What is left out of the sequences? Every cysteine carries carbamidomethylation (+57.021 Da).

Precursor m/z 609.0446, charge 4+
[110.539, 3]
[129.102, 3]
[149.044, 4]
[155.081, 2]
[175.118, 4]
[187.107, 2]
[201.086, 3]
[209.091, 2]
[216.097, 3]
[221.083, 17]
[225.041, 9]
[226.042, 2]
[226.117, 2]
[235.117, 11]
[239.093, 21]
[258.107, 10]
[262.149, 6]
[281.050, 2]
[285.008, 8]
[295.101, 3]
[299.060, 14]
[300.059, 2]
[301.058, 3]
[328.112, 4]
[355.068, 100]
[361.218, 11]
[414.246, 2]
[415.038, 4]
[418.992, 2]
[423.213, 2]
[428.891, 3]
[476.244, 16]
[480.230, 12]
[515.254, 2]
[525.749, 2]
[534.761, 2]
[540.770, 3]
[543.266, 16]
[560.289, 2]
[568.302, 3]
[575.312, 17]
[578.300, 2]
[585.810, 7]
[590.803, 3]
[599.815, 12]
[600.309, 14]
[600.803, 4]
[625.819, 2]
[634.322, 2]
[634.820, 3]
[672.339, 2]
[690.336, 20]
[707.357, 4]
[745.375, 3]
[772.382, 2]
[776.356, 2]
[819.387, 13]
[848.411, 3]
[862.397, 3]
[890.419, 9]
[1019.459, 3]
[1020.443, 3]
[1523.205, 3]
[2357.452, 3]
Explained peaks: {"175.118": "y1", "262.149": "y2", "361.218": "y3", "476.244": "y4", "575.312": "y5", "690.336": "y6", "819.387": "y7", "890.419": "y8", "1019.459": "y9", "600.309": "b6", "543.266": "b12++", "599.815": "b13++", "707.357": "b15++", "672.339": "y6-H2O", "226.117": "b2-NH3", "534.761": "b12-NH3++", "590.803": "b13-H2O++", "634.322": "b14-H2O++", "634.820": "b14-NH3++"}
Candidate: NKGDKGAQTGAGLSQEAEDVDVSR isolated at M+1
Confidence: 90%
Mods: none
Monoisotopic mass: 2431.1575 Da
Backbone bonds with an ion: 12 of 23
Taxon: Homo sapiens
Stretches of unproven order: N1-G6, A7-G12, S14-Q15

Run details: The analysed material came from Homo sapiens. Cleavage enzyme: trypsin. Fragmentation used: HCD.